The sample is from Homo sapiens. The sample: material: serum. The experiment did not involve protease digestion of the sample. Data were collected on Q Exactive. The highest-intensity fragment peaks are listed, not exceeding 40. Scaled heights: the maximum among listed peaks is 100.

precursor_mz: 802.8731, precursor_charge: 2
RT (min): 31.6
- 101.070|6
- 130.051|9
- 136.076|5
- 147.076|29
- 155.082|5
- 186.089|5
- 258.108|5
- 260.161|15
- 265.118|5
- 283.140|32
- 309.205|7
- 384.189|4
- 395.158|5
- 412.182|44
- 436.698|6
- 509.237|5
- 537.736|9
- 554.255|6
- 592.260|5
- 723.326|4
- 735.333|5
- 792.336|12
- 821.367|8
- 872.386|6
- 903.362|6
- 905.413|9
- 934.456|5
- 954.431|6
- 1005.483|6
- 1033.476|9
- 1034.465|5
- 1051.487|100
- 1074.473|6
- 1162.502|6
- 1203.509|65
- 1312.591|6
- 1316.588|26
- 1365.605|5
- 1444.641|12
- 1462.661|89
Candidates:
  AAPGQEPPEHMAELQ (90%)
Calculated mass: 1603.7301 Da
Intensity explained: 66%
Bonds covered: 6 of 14
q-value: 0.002
Source protein: Sulfhydryl oxidase 1 (QSOX1, O00391)
Protein positions: 615-629
Taxon: Homo sapiens
Measured neutral mass: 1603.732 Da
Annotated peaks:
  101.070 imm(Q)
  130.051 y1-NH3
  147.076 y1
  155.082 PG internal
  186.089 GQ internal
  258.108 QE internal
  260.161 y2
  283.140 PGQ internal
  412.182 PGQE internal
  509.237 PGQEP internal
  554.255 b6
  723.326 y13-NH3++
  954.431 y8
  1033.476 y9-H2O
  1034.465 y9-NH3
  1051.487 y9
  1162.502 y10-H2O
  1365.605 y12
  1444.641 y13-H2O
  1462.661 y13